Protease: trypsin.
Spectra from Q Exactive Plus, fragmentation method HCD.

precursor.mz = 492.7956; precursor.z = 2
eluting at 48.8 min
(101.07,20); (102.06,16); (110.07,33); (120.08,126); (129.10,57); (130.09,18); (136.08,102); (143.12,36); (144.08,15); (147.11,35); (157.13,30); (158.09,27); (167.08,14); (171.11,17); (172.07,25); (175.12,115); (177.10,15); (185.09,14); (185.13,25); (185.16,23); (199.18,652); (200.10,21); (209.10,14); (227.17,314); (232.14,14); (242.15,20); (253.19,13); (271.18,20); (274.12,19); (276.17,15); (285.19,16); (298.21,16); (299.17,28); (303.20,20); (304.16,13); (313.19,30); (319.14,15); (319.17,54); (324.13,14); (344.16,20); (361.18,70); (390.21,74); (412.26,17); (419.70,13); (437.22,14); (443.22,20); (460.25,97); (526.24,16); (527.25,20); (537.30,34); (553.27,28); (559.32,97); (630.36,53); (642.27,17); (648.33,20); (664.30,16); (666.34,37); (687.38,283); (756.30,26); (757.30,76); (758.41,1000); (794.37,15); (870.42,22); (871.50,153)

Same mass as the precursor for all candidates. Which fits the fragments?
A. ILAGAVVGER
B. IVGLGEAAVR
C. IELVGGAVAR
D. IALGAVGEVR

Answer: A
Counting the matched b and y ions gives 11 for A, 2 for B, 2 for C and 8 for D.

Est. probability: 0.99
Peak assignments:
102.06: Imm-E
143.12: internal-AV-CO
157.13: internal-LA-CO
158.09: y1-NH3+
171.11: internal-AV
175.12: y1+
185.13: internal-LA
199.18: a2+
200.10: internal-AGA
227.17: b2+
242.15: internal-LAG
298.21: b3+
299.17: internal-AGAV
304.16: y2+
313.19: internal-LAGA
344.16: y3-NH3+
361.18: y3+
443.22: y4-NH3+
460.25: y4+
559.32: y5+
630.36: y6+
687.38: y7+
758.41: y8+
871.50: y9+